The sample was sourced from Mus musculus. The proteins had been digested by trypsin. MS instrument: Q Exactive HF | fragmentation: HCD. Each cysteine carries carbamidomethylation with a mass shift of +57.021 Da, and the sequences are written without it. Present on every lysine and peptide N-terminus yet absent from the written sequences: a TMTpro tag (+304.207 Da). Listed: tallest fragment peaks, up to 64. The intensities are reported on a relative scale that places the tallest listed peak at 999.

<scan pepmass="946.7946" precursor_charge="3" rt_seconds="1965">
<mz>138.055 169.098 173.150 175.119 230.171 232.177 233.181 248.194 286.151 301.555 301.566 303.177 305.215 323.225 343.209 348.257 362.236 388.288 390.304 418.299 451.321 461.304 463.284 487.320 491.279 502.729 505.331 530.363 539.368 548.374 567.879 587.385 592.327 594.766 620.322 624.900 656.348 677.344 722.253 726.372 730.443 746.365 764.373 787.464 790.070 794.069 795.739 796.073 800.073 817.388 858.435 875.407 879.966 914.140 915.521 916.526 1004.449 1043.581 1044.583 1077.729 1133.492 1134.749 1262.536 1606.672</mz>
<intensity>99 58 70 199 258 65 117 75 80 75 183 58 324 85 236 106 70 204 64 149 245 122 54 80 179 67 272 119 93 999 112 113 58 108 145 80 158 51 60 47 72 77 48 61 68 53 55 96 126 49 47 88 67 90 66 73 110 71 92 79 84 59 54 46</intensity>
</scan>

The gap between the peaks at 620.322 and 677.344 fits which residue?
Delta = 57.022; match: glycine (G) (residue mass 57.021).

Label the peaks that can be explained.
y1: 451.321
y2: 548.374
y4: 1077.729
y4(2+): 539.368
y5: 1134.749
y5(2+): 567.879
y6(2+): 624.900
b1: 362.236
b2: 491.279
b3: 620.322
b4: 677.344
y2-H2O: 530.363
b5-H3PO4: 746.365
b6-H3PO4: 875.407
b7-H3PO4: 1004.449
b8-H3PO4: 1133.492
b9-H3PO4: 1262.536
b12-H3PO4: 1606.672
a2: 463.284
a3: 592.327
p-H3PO4(3+): 914.140
internal GPK: 587.385
whole tag: 305.215

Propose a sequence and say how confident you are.
GEEGS[Phospho]EEEETENGPKPK (confidence 0.90)

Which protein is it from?
RNA polymerase-associated protein CTR9 homolog (Ctr9, Q62018), residues 966 to 982.

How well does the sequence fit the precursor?
The expected m/z is 946.8003, making the error -6.0 ppm.

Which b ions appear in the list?
b1, b2, b3 and b4.